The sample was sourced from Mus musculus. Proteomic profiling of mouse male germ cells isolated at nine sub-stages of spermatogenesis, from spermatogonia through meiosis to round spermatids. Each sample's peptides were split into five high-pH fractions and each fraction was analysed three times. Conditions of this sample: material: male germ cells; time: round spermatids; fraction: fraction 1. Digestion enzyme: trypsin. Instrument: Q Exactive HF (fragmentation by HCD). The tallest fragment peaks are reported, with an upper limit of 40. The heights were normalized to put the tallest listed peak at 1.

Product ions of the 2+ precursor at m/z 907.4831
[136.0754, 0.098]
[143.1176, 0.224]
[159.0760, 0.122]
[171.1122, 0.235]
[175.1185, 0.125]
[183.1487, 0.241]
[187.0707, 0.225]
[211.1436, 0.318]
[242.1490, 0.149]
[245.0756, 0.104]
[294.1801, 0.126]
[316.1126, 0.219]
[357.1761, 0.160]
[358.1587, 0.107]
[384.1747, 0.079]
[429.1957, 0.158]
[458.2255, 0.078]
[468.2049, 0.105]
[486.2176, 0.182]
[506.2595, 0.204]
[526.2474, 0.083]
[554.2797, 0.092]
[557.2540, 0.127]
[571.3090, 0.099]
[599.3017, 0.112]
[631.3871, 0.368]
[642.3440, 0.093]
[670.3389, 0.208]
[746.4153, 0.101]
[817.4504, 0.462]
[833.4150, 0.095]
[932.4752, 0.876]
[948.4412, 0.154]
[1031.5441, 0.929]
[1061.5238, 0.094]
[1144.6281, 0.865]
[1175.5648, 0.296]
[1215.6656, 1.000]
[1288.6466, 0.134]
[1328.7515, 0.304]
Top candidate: GLADELALVDADTNKLR - near certain
Modified residues: none
Molecular formula: C77H132N22O28
Calculated mass: 1812.9581 Da
Precursor error: -3.6 ppm
Bonds covered: 12 of 16
Precursor neutral mass: 1812.952 Da
Residues the ladder does not order: G1-L2, T13-L16
Peak labels: a2 = 143.1176, int. AD-CO = 159.0760, b2 = 171.1122, y1 = 175.1185, int. AD = 187.0707, b3 = 242.1490, int. DE = 245.0756, int. ADE = 316.1126, b4 = 357.1761, int. DEL = 358.1587, int. LADE = 429.1957, y8-NH3^2+ = 458.2255, b5-H2O = 468.2049, b5 = 486.2176, a6 = 571.3090, b6 = 599.3017, y5 = 631.3871, a7 = 642.3440, b7 = 670.3389, y6 = 746.4153, y7 = 817.4504, y8 = 932.4752, y9 = 1031.5441, y10 = 1144.6281, y11 = 1215.6656, y12 = 1328.7515